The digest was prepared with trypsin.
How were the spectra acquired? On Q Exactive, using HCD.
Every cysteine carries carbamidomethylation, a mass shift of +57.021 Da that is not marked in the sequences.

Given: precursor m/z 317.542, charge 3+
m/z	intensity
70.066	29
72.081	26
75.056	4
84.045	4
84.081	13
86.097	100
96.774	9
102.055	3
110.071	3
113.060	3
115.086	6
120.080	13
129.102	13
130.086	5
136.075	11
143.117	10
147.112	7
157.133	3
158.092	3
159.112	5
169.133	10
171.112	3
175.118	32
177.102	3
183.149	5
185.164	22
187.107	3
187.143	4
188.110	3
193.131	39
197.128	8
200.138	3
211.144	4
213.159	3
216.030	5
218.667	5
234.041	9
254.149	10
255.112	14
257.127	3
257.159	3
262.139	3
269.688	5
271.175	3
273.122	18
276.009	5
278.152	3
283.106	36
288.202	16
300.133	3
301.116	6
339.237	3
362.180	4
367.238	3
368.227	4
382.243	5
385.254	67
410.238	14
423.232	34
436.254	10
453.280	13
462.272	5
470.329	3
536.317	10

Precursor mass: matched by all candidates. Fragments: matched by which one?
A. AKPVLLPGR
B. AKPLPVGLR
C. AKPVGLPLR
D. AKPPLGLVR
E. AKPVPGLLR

It's C: AKPVGLPLR. The counts of b and y ions that match are 2 for A, 4 for B, 6 for C, 2 for D and 3 for E.

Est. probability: 95%
Fragment matches: 175.118 y1 | 288.202 y2 | 385.254 y3 | 193.131 y3++ | 200.138 b2 | 453.280 b5 | 158.092 y1-NH3 | 271.175 y2-NH3 | 368.227 y3-NH3 | 436.254 b5-NH3 | 143.117 internal GL-CO | 169.133 internal PV-CO | 171.112 internal GL | 183.149 internal LP-CO | 197.128 internal PV | 211.144 internal LP | 254.149 internal PVG | 382.243 internal KPVG | 70.066 immonium P | 72.081 immonium V | 84.081 immonium K-NH3 | 86.097 immonium L/I